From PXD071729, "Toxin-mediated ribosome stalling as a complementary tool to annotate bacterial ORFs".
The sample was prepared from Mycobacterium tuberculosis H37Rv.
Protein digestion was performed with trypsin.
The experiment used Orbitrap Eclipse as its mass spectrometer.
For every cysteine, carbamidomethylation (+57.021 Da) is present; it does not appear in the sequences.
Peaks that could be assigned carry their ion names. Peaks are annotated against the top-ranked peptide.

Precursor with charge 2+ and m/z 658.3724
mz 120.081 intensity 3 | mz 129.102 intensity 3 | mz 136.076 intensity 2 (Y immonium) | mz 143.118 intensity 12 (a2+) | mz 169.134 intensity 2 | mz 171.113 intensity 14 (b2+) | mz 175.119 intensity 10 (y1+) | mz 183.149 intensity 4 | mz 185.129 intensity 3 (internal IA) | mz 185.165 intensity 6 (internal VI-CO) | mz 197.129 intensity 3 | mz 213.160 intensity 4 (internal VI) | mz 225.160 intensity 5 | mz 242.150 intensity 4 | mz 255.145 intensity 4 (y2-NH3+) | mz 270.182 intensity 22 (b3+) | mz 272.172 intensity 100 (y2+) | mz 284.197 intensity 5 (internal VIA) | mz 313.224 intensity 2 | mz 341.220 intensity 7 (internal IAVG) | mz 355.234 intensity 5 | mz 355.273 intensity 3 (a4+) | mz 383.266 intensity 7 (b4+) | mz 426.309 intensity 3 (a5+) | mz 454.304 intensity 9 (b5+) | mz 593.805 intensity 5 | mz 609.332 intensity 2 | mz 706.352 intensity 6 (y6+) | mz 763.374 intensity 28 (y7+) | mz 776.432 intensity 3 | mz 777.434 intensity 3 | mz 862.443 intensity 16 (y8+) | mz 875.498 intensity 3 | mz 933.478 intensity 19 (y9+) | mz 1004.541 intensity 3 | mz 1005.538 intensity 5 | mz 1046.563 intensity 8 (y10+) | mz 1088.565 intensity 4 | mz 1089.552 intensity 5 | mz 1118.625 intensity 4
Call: AVVIAVGGVYDPR (0.99)
Formula: C60H98N16O17; Calculated mass: 1314.7296 Da; Cleavages seen: 8 of 12; From protein: Putative acyl-[acyl-carrier-protein] desaturase DesA1 (desA1, P9WNZ7); Residues: 244-256; Species: Mycobacterium tuberculosis